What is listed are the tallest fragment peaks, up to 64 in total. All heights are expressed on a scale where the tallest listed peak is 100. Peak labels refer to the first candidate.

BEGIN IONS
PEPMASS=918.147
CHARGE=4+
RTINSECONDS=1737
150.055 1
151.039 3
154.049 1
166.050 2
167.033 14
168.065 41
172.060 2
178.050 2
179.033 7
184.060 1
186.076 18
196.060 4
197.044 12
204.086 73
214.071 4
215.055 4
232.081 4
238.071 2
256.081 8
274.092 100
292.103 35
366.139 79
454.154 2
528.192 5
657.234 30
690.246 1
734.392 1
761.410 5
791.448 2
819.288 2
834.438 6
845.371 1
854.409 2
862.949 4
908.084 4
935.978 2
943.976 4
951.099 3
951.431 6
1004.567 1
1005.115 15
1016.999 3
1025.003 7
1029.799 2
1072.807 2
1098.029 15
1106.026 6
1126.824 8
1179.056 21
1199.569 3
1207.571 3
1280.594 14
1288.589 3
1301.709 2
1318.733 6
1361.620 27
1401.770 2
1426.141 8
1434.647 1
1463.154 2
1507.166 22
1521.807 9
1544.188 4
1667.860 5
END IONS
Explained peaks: HexNAc-2H2O at 168.065, HexNAc-H2O at 186.076, HexNAc at 204.086, NeuAc-H2O at 274.092, NeuAc at 292.103, HexHexNAc at 366.139, Hex2HexNAc at 528.192, HexHexNAcNeuAc at 657.234, Y1++ at 761.410, y7 at 791.448, Y1+Fuc++ at 834.438, Y2++ at 862.949, Y2+Fuc++ at 935.978, Y3++ at 943.976, y9 at 1004.567, Y4++ at 1025.003, Y5++ at 1106.026, Y0 at 1318.733, Y1 at 1521.807, Y1+Fuc at 1667.860
Leading candidate: KWN[Glycan:HexNAc4Hex5Fuc1NeuAc2]VTSLETLK
Chance of being right: 90%
Lower-ranked matches: n/a
Chemical formula: C150H245N21O83
Matched intensity: 63%
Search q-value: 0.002
Organism: Homo sapiens
Observed mass: 3668.559 Da

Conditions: The sample was taken from Homo sapiens. Conditions of this sample: material: patient ascites, purified mesothelin; extract: affinity purified, trypsin digest. Digestion: trypsin. MS used: Orbitrap Fusion.